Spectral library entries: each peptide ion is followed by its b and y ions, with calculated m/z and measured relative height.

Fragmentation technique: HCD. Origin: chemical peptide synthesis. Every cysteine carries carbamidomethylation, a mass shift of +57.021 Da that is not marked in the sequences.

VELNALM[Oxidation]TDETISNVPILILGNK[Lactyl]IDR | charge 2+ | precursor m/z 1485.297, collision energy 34
> 175.12,36% y1
> 229.12,24% b2
> 527.28,25% b5
> 887.49,58% y7
> 1000.58,24% y8
> 1113.66,27% y9
> 1323.80,100% y11

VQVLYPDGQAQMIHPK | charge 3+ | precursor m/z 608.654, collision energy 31
> 147.11,29% y1
> 191.12,1% y3^2+
> 228.13,100% b2
> 244.17,41% y2
> 327.20,26% b3
> 377.21,9% y6^2+
> 381.22,13% y3
> 412.73,4% y7^2+
> 440.29,8% b4
> 494.31,17% y4
> 505.27,23% y9^2+
> 603.35,1% b5
> 611.31,52% y11^2+
> 625.35,23% y5
> 692.84,28% y12^2+
> 753.41,22% y6
> 790.90,2% b14^2+
> 824.44,18% y7
> 839.42,4% b15^2+
> 952.50,16% y8
> 1000.51,1% b9
> 1009.52,6% y9
> 1124.55,10% y10
> 1221.60,36% y11
> 1384.67,5% y12

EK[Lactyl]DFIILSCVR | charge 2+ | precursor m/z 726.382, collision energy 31
> 175.12,84% y1
> 274.19,18% y2
> 330.17,100% b2
> 430.75,1% y7^2+
> 445.19,100% b3
> 466.26,7% b7^2+
> 521.25,10% y4
> 561.80,1% y9^2+
> 589.79,45% b9^2+
> 592.26,40% b4
> 634.33,1% y5
> 661.86,5% y10^2+
> 705.35,20% b5
> 818.43,15% b6

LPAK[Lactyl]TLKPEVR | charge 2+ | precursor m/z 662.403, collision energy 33
> 175.12,69% y1
> 211.14,17% b2
> 274.19,34% y2
> 282.18,9% b3
> 482.30,10% b4
> 500.28,37% y4
> 521.82,20% y8^2+
> 557.33,13% y9^2+
> 583.34,7% b5
> 605.86,100% y10^2+
> 628.38,17% y5
> 696.43,4% b6
> 741.46,24% y6
> 824.52,3% b7
> 842.51,57% y7
> 1042.63,15% y8
> 1050.62,6% b9
> 1113.66,32% y9
> 1210.72,7% y10

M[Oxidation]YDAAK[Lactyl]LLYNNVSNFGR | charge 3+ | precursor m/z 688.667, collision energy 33
> 175.12,100% y1
> 311.11,6% b2
> 426.13,6% b3
> 441.21,6% b7^2+
> 493.25,9% y4
> 497.17,6% b4
> 580.28,36% y5
> 679.35,9% y6
> 693.32,9% b11^2+
> 768.32,8% b6
> 793.40,14% y7
> 881.41,9% b7
> 907.44,20% y8
> 1070.50,15% y9

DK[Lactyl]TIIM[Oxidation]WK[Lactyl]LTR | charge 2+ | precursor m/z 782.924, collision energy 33
> 175.12,22% y1
> 276.17,23% y2
> 316.15,77% b2
> 389.25,36% y3
> 417.20,100% b3
> 461.74,3% y6^2+
> 518.29,3% y7^2+
> 530.28,6% b4
> 589.37,30% y4
> 625.35,4% y9^2+
> 643.37,3% b5
> 775.45,63% y5
> 790.40,3% b6
> 922.48,65% y6
> 1035.57,78% y7
> 1148.65,41% y8
> 1249.70,59% y9

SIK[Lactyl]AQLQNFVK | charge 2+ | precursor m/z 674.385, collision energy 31
> 147.11,42% y1
> 201.12,28% b2
> 246.18,16% y2
> 393.25,14% y3
> 401.24,61% b3
> 438.75,5% y7^2+
> 472.28,11% b4
> 474.27,5% y8^2+
> 507.29,29% y4
> 574.33,24% y9^2+
> 600.34,8% b5
> 601.33,1% b10^2+
> 635.35,28% y5
> 748.44,42% y6
> 876.49,48% y7
> 947.53,100% y8
> 1102.59,1% b9
> 1147.65,60% y9
> 1260.73,1% y10

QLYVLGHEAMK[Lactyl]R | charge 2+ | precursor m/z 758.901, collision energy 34
> 175.12,11% y1
> 242.15,32% b2
> 375.24,4% y2
> 405.21,35% b3
> 422.21,10% y6^2+
> 450.72,9% y7^2+
> 504.28,6% b4
> 506.27,5% b9^2+
> 506.28,5% y3
> 507.26,9% y8^2+
> 556.80,6% y9^2+
> 577.31,18% y4
> 617.37,1% b5
> 638.33,11% y10^2+
> 694.87,4% y11^2+
> 706.36,21% y5
> 811.45,1% b7
> 843.41,25% y6
> 900.44,100% y7
> 1013.52,77% y8
> 1112.59,41% y9
> 1275.65,47% y10
> 1388.74,2% y11

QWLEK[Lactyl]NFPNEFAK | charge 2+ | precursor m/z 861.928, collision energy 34
> 147.11,32% y1
> 218.15,22% y2
> 315.15,15% b2
> 365.22,25% y3
> 428.23,10% b3
> 494.26,14% y4
> 583.80,12% y9^2+
> 608.30,9% y5
> 705.36,100% y6
> 852.43,34% y7
> 966.47,30% y8
> 1018.50,13% b7
> 1166.58,44% y9
> 1295.63,16% y10
> 1408.71,20% y11

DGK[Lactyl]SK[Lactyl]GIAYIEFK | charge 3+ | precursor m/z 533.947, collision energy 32
> 147.11,37% y1
> 173.06,7% b2
> 294.18,78% y2
> 330.66,6% b5^2+
> 359.17,14% b6^2+
> 373.17,55% b3
> 385.71,1% y6^2+
> 423.22,48% y3
> 460.20,21% b4
> 536.31,43% y4
> 570.82,2% y9^2+
> 614.33,1% y10^2+
> 660.32,4% b5
> 699.37,82% y5
> 717.34,45% b6
> 727.36,2% b12^2+
> 770.41,100% y6
> 830.43,5% b7
> 883.49,12% y7
> 901.46,4% b8
> 940.51,19% y8
> 1064.53,1% b9

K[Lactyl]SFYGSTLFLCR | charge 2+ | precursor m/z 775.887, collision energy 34
> 175.12,54% y1
> 288.16,61% b2
> 435.22,100% b3
> 598.29,4% b4
> 953.49,38% y8

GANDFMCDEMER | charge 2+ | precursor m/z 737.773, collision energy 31
> 129.07,28% b2
> 175.12,29% y1
> 243.11,13% b3
> 304.16,8% y2
> 358.14,27% b4
> 420.15,2% y6^2+
> 435.20,15% y3
> 485.67,5% y7^2+
> 505.20,8% b5
> 564.24,27% y4
> 636.24,1% b6
> 679.27,24% y5
> 839.30,96% y6
> 970.34,100% y7
> 1117.41,54% y8
> 1232.44,30% y9
> 1346.48,5% y10

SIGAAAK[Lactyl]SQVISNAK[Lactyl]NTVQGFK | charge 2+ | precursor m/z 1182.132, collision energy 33
> 147.11,8% y1
> 201.12,9% b2
> 258.14,21% b3
> 294.18,7% y2
> 329.18,11% b4
> 351.20,27% y3
> 400.22,18% b5
> 471.26,28% b6
> 479.26,35% y4
> 578.33,19% y5
> 671.37,16% b7
> 679.38,24% y6
> 758.40,6% b8
> 793.42,47% y7
> 886.46,6% b9
> 985.53,13% b10
> 993.54,33% y8
> 1018.04,3% y18^2+
> 1064.57,25% y9
> 1138.62,16% y21^2+
> 1178.62,26% y10
> 1265.65,100% y11
> 1378.73,79% y12
> 1477.80,32% y13
> 1605.86,15% y14
> 1692.89,49% y15
> 1893.01,11% y16

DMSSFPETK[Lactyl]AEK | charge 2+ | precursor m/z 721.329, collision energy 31
> 147.11,17% y1
> 247.07,35% b2
> 276.16,9% y2
> 334.11,10% b3
> 421.14,2% b4
> 437.73,13% y7^2+
> 511.26,10% y8^2+
> 547.31,6% y4
> 568.21,2% b5
> 648.36,13% y5
> 777.40,8% y6
> 874.45,100% y7
> 895.35,8% b8
> 1021.52,21% y8
> 1108.55,20% y9
> 1195.58,19% y10